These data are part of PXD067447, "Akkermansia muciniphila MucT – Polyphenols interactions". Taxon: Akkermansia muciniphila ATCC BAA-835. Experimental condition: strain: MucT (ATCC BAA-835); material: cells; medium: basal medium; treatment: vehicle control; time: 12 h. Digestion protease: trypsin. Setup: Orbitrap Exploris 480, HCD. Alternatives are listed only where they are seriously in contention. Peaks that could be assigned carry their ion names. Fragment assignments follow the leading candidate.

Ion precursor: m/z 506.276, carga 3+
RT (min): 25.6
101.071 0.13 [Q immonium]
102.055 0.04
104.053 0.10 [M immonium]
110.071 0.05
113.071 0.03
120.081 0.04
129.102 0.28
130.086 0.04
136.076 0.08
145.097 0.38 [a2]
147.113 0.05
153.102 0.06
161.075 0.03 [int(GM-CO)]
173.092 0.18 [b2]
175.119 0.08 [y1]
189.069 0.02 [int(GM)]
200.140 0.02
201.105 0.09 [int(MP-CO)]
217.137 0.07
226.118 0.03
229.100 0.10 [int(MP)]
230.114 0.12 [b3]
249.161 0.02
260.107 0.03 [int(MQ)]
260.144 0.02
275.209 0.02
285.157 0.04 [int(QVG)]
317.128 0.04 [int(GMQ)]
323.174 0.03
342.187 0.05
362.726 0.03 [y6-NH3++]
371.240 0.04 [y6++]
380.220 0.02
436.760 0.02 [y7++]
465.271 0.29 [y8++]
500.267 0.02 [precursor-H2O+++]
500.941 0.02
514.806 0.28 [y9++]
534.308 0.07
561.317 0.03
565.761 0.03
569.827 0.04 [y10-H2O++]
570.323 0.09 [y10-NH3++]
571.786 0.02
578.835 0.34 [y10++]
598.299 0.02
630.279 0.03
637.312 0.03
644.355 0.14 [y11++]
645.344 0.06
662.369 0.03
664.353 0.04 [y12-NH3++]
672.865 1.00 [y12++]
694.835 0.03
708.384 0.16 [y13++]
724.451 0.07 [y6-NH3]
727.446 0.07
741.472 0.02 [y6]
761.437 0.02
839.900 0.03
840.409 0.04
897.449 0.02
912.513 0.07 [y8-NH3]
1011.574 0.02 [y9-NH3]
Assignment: TAGMQVGMPVRLTR
Conf.: very high
Molecular formula: C63H113N21O18S2
Explained intensity: 73%
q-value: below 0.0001
Protein match: Uncharacterized protein (Amuc_0299, B2UMT5)
Order not fixed by the main ion series: P9-T13